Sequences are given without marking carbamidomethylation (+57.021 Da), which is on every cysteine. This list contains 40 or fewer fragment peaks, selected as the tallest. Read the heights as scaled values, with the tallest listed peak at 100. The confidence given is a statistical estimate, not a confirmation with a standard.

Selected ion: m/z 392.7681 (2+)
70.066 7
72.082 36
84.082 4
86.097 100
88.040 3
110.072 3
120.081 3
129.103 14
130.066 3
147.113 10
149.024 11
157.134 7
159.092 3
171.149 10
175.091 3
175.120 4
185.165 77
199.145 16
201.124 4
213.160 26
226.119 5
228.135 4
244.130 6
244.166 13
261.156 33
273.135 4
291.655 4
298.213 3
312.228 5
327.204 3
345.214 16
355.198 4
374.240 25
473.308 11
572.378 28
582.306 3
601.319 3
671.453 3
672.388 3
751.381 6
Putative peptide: LVVVINK, near certain
Mods: none
Calculated monoisotopic mass: 783.5218 Da
Bond coverage: 6 of 6
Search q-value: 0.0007
Species: Sordaria macrospora
Precursor neutral mass: 783.522 Da
Residues the ladder does not order: none
Interpreted peaks: [(72.08, "Imm-V"), (84.08, "Imm-K-NH3"), (86.10, "Imm-L/I"), (129.10, "y1-H2O"), (147.11, "y1"), (171.15, "internal-VV-CO"), (185.17, "a2"), (199.15, "internal-VV"), (213.16, "b2"), (228.14, "internal-IN"), (244.13, "y2-NH3"), (261.16, "y2"), (298.21, "internal-VVV"), (312.23, "b3"), (327.20, "internal-VIN"), (374.24, "y3"), (473.31, "y4"), (572.38, "y5"), (671.45, "y6")]

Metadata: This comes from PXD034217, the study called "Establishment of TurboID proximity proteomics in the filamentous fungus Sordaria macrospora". Organism of origin: Sordaria macrospora. Conditions of this sample: material: mycelium; medium: Sordaria Westergaard's medium with 50 nM biotin and 40 mg/L arginine; time: 4 days growth; treatment: biotin boost 10 µM, 30 min; extract: biotin affinity purification (Strep-Tactin). Protease used: trypsin. These spectra were measured on Q Exactive HF. Where isotope peaks gave a fragment's charge, it was converted to its singly charged m/z.